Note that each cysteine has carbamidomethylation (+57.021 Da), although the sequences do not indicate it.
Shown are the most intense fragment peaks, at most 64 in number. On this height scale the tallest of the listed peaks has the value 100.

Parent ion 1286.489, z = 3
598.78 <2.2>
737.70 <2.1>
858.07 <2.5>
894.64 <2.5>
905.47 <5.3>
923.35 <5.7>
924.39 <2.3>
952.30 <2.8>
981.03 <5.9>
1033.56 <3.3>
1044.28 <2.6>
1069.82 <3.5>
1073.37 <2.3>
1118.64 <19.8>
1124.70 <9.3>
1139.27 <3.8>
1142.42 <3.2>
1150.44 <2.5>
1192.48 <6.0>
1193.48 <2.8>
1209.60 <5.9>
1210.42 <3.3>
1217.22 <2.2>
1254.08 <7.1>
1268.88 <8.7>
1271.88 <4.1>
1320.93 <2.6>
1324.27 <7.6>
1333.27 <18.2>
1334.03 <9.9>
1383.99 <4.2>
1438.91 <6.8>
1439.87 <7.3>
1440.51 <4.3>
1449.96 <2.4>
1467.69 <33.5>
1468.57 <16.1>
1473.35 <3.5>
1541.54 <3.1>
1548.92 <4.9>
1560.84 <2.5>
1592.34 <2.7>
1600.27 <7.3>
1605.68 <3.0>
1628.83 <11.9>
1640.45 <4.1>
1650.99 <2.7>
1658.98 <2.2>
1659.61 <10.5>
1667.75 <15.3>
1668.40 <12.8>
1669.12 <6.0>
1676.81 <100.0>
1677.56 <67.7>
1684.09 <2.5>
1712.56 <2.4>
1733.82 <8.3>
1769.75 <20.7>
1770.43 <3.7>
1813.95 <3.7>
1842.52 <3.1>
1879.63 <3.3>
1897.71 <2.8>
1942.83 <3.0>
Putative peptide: ACCLPGTYGPDCQECQGGSERPCSGN(+0.98)GYCSGDGSR (prob. 0.95)
Chemical formula: C148H225N49O61S6
Monoisotopic mass: 3856.4335 Da
Bond coverage: 17 of 34
Source protein: Protein disulfide isomerase Creld2 (Creld2, Q9CYA0)
Protein positions: 124-158
Organism: Mus musculus
Peaks accounted for:
b8	923.35
b8 isotope	924.39
y19 2+	981.03
y10	1073.37
y31 3+	1118.64
y21 2+	1124.70
b23 2+	1320.93
y24 2+	1333.27
y26 2+	1439.87
y27 2+	1467.69
b28 2+	1560.84
y29 2+	1600.27
y30 2+	1628.83
y31-H2O 2+	1668.40
y31 2+	1676.81
b30 2+	1684.09
b31 2+	1712.56
y32 2+	1733.82
b15	1769.75
b32 2+	1770.43
y33 2+	1813.95
b16-H2O	1879.63
b16	1897.71

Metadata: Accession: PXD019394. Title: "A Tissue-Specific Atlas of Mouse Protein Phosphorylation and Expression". The sample under study is from Mus musculus. Digestion of the proteins employed trypsin. Mass spectrometer: LTQ Orbitrap. Fragmentation method: CID. Fragment masses are of low resolution, good to about 0.5 m/z.